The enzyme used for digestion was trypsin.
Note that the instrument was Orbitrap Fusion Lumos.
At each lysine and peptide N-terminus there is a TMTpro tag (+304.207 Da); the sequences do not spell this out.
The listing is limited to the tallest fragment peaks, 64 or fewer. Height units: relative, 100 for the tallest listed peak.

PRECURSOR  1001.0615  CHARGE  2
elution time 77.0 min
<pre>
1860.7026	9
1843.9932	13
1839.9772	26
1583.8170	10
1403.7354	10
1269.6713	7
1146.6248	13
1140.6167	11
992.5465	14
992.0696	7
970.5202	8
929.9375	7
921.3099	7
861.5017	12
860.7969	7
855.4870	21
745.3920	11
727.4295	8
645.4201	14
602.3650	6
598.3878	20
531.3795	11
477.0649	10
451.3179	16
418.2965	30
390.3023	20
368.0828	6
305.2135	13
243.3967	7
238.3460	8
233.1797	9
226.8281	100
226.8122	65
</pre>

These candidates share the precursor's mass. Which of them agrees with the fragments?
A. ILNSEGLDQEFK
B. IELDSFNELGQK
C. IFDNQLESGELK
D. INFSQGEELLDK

Candidate A, ILNSEGLDQEFK.

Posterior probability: 99%
Annotated peaks: y(1) = 451.3179, y(2) = 598.3878, y(3) = 727.4295, y(4) = 855.4870, y(5) = 970.5202, y(7) = 1140.6167, y(8) = 1269.6713, y(11) = 1583.8170, b(1) = 418.2965, b(2) = 531.3795, b(3) = 645.4201, b(5) = 861.5017, b(8) = 1146.6248, b(10) = 1403.7354, a(1) = 390.3023, precursor-NH3++ = 992.5465, intact tag = 305.2135